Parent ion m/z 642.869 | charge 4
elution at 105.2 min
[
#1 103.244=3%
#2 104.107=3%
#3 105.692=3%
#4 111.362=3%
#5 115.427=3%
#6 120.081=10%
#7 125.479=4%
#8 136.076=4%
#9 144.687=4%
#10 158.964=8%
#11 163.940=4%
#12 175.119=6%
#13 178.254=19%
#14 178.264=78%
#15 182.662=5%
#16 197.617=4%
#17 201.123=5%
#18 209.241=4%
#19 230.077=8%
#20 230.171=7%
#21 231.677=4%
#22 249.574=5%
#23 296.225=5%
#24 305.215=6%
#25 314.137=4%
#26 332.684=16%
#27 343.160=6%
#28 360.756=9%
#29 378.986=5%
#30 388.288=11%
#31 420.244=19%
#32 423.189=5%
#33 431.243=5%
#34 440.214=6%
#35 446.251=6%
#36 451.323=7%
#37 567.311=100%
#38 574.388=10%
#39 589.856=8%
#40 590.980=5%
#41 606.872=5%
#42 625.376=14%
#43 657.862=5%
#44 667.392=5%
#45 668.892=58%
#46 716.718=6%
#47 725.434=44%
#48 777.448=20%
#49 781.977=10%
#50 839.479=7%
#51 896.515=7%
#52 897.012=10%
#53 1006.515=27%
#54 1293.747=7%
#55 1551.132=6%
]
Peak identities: y1 175.12; y3++ 360.76; y7++ 589.86; y8++ 625.38; y9++ 668.89; y10++ 725.43; y11++ 781.98; y13++ 896.52; b1 420.24; b2 567.31; b4 777.45; b6 1006.52; int. LS 201.12; int. ND 230.08; int. LND 343.16; int. PLND 440.21; imm F 120.08; cleaved tag 305.22; y13++ 13C 897.01
First choice: (+304.21)-DFPLNDLLSATELDK(+304.21)IR
P(correct): 99%
Also possible: -
Modified residues: a TMTpro tag on the N-terminus and a TMTpro tag on K15; Molecular formula: C103[13C]14H192N24[15N]4O35; Calculated monoisotopic mass: 2567.4456 Da; Bond coverage: 10 of 16; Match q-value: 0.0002; Protein: Cytoplasmic dynein 1 heavy chain 1 (Dync1h1, Q9JHU4); Protein positions: 336-352; Observed mass: 2567.447 Da

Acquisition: Origin (species): Mus musculus. Sample details: material: heart. Proteins were proteolysed with trypsin. Spectra were recorded on Orbitrap Fusion Lumos using HCD fragmentation.